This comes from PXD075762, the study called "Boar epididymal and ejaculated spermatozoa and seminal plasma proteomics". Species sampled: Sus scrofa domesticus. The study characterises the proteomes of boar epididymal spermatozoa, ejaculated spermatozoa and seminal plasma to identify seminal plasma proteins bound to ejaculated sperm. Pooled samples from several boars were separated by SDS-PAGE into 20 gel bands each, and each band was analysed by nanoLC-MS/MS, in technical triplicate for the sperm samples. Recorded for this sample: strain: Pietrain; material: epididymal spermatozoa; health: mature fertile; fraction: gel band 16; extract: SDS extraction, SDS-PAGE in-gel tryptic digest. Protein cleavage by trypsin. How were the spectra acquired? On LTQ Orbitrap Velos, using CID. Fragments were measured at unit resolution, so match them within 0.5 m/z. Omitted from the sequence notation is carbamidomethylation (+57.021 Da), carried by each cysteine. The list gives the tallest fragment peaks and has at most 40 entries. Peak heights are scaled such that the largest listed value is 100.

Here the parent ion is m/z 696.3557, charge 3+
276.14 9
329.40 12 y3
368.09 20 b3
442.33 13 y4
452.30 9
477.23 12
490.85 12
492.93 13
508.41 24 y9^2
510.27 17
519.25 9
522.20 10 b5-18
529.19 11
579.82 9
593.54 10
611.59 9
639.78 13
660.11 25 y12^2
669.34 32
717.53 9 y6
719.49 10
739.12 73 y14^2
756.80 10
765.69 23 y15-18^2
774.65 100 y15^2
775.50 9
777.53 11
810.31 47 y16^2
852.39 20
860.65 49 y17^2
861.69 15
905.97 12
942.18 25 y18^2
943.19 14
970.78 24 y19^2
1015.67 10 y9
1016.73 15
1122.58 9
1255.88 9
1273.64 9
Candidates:
1. M(+15.99)GYTAAGTSTN(+0.98)GIKFKIPGR, good, 95%
Chemical formula: C91H147N25O29S
Theoretical neutral mass: 2086.0517 Da
Intensity explained: 60%
Bonds covered: 11 of 19
Precursor neutral mass: 2086.045 Da